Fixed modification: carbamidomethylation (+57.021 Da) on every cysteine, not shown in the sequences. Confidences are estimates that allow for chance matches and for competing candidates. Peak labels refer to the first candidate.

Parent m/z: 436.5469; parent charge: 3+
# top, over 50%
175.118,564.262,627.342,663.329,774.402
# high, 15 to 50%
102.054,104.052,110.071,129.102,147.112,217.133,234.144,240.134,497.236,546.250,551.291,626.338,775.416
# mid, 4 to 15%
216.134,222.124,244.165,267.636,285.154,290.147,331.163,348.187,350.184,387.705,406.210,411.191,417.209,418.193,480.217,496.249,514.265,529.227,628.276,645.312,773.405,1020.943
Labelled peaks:
102.054 Imm-E
104.052 Imm-M
129.102 y1-H2O
147.112 y1
216.134 y2-H2O
234.144 y2
240.134 b2-NH3
331.163 y3-NH3
348.187 y3
417.209 y4-H2O
418.193 y4-NH3
496.249 b4-H2O
497.236 b4-NH3
514.265 b4
546.250 y5-H2O
564.262 y5
628.276 b5-NH3
663.329 y6
Candidate: QKQEMVESNSK, probability 99%
Chemical formula: C52H90N16O21S
Monoisotopic mass: 1306.6187 Da
Mass error: +0.1 ppm
Intensity explained: 49%
Cleavages seen: 6 of 10
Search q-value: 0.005

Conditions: The protease here was trypsin. Acquired on Orbitrap Fusion Lumos.